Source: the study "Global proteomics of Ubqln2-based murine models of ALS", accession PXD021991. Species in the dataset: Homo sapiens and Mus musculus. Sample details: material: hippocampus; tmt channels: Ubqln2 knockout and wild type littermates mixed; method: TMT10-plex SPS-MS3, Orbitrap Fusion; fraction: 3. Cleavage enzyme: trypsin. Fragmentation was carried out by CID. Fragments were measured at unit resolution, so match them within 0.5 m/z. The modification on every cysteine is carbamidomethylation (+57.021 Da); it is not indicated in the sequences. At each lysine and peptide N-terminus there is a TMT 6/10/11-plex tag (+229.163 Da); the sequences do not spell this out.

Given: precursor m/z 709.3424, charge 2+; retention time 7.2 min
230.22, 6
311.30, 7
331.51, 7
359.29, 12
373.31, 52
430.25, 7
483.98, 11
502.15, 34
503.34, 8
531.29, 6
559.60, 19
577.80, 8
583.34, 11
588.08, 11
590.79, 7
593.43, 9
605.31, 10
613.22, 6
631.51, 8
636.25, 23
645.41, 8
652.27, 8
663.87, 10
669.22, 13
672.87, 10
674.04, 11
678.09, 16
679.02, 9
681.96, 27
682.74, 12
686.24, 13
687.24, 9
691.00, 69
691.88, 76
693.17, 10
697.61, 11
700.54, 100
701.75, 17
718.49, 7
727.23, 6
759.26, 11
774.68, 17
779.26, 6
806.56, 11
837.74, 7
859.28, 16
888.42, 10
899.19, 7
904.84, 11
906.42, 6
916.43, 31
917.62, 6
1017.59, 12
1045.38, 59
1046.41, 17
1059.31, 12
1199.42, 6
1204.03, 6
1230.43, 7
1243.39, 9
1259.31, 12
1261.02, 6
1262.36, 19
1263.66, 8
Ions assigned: 502.15 [y4], 631.51 [y5], 859.28 [y7], 1059.31 [y9], 359.29 [b1], 430.25 [b2], 916.43 [b6], 1045.38 [b7], 1243.39 [b9], 613.22 [y5-18], 727.23 [y6-18], 899.19 [b6-17], 531.29 [a3], 645.41 [a4], 888.42 [a6], 373.31 [y3 or y6^2], 700.54 [prec-18^2], 503.34 [y4 13C], 917.62 [b6 13C], 1046.41 [b7 13C]
Proposed peptide: EAENNEEPTR
Assignment confidence: very high, 99%
Runners-up: nothing close
Molecular formula: C54[13C]4H93N16[15N]O24
Monoisotopic mass: 1416.6684 Da
Precursor mass error: +1.3 ppm
Intensity explained: 41%
Bond coverage: 7 of 9
Neutral mass: 1416.670 Da
Order taken from the database: P8-T9